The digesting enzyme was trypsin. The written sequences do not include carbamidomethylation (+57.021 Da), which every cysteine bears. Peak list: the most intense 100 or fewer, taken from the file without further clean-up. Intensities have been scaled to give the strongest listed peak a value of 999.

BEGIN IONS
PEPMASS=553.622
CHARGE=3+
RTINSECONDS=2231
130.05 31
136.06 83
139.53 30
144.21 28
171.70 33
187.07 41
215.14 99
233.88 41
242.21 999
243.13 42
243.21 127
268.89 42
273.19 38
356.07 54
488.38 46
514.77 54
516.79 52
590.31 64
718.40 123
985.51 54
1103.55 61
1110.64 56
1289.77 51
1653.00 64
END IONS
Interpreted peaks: 718.40 y6, 1103.55 y10, 243.13 b2, 514.77 y9-H2O++, 215.14 a2
Ranked matches:
1. IEEALGEQAPFNGRK [0.60]